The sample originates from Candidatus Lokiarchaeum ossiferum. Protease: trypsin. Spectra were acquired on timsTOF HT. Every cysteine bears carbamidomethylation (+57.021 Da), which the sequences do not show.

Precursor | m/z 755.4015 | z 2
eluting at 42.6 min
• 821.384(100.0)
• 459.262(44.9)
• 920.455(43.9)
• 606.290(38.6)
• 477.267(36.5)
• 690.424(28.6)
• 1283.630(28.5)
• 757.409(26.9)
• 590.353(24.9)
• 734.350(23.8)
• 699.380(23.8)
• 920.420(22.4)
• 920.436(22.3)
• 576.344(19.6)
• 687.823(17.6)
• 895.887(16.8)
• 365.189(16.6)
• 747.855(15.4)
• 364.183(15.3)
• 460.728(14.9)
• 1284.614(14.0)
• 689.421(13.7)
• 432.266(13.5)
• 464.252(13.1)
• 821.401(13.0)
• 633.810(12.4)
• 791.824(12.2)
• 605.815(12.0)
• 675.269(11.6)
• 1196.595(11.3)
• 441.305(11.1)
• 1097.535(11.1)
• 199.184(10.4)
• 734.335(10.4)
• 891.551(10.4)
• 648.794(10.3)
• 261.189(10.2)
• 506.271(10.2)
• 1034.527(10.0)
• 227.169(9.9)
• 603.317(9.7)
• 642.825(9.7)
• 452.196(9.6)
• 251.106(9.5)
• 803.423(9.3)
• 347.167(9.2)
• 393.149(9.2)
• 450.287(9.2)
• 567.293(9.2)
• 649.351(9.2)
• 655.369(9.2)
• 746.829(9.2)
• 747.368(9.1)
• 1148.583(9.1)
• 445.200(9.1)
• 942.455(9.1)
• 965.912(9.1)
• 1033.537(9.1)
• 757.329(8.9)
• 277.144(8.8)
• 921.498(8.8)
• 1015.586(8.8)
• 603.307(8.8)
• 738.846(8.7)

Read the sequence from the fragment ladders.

The precursor at m/z 755.4015 with charge 2+ has a neutral mass of 1508.788 Da.

y ladder, read from the C-terminal end, beginning with water plus a proton (19.018):
y(n) 606.290: +587.272 = a gap (residues unknown)
y(n) 734.350: +128.060 = Q
y(n) 821.384: +87.034 = S
y(n) 920.455: +99.071 = V
y(n) 1033.537: +113.082 = L/I
y(n) 1196.595: +163.058 = Y
y(n) 1283.630: +87.035 = S
Beyond the last y ion, up to the whole peptide (MH+): 226.17 = possibly L/I + L/I

Reading the b ions from the N-terminus, with a proton (1.007) as the start:
b(n) 477.267: +476.260 = a gap (residues unknown)
b(n) 590.353: +113.086 = L/I
b(n) 689.421: +99.068 = V

That gives [226.17 Da]SYLVSQ[587.272 Da]; these steps do not settle the rest. Mass does not tell L from I, so L stands for either.

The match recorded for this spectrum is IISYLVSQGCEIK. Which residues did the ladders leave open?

II accounts for the 226.17 gap (calc. 226.168).
GC(cam)EIK accounts for the 587.272 gap (calc. 587.274).
Whole peptide: calculated 1508.791 Da, measured 1508.788.

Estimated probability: 0.99
Peak labels: 364.183 int(ISY), 459.262 b4-H2O, 460.728 y8(2+), 477.267 b4, 590.353 b5, 606.290 y5, 633.810 y11-NH3(2+), 689.421 b6, 734.350 y6, 821.384 y7, 920.455 y8, 1033.537 y9, 1196.595 y10, 1283.630 y11